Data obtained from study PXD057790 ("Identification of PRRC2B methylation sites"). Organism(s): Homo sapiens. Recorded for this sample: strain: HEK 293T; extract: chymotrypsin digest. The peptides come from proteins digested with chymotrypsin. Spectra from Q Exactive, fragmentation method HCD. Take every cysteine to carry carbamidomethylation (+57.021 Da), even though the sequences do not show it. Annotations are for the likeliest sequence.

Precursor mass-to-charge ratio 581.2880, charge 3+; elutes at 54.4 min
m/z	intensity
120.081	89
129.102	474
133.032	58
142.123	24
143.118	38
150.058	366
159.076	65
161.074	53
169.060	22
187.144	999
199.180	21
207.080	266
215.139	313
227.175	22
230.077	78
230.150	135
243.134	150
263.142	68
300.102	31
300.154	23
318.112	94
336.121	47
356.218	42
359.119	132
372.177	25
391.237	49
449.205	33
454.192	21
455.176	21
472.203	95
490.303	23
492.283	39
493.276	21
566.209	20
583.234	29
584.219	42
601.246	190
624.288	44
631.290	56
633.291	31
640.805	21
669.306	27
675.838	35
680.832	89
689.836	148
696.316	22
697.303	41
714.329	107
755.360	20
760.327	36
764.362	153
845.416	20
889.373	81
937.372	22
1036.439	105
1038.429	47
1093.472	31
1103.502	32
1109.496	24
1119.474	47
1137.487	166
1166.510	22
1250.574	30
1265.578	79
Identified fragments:
- y_1, 150.058
- y_2, 263.142
- y_3, 391.237
- y_4, 492.283
- y_12^2+, 764.362
- b_2, 215.139
- b_7, 845.416
- b_9, 1103.502
- b_10, 1250.574
- y_12-H2O^2+, 755.360
- a_2, 187.144
- FTKI internal, 490.303
- Imm-F, 120.081
Ranked matches:
- TLVERMDEEFTKIM (very strong, 99%)
Formula: C75H124N18O25S2
Monoisotopic mass: 1740.8426 Da
Precursor mass error: -0.3 ppm
Explained intensity: 38%
Bonds covered: 7 of 13
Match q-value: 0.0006
Precursor neutral mass: 1740.842 Da
Specificity: one end was not made by the enzyme
Stretches of unproven order: T1-L2, V3-D7